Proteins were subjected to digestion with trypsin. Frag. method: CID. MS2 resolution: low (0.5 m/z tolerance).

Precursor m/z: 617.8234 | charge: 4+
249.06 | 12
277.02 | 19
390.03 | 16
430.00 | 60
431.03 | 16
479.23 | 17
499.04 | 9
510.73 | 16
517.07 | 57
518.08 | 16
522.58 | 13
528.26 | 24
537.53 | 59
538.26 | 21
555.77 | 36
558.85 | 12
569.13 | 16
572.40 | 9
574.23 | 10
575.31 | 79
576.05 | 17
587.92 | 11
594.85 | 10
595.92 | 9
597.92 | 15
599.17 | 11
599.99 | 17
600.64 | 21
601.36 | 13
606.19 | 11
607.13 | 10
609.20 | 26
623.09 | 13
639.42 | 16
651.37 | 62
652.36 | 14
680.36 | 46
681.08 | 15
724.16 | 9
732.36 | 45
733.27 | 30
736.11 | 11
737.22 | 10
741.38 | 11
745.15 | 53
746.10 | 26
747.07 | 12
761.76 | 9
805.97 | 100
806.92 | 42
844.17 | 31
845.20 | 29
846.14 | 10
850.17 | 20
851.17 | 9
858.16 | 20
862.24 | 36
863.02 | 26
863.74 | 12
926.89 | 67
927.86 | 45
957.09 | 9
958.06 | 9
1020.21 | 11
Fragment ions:
y4	430.00
y4 isotope	431.03
y5-H2O	499.04
y5	517.07
y5 isotope	518.08
b13+++	537.53
b10++	575.31
y6-NH3	599.17
b11++	639.42
b16+++ or y11-H2O++	651.37
b17+++	680.36
b12++	732.36
y7	745.15
y7 isotope	746.10
b13++	805.97
y8	858.16
b14++	862.24
b15++	926.89
b17++	1020.21
Matches:
1. MHLIDISNKPQWFLEVSPEGK (highly likely)
Modified residues: none
Formula: C113H174N28O32S
Theoretical neutral mass: 2467.2570 Da
Backbone bonds with an ion: 8 of 20
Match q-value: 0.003
Observed mass: 2467.264 Da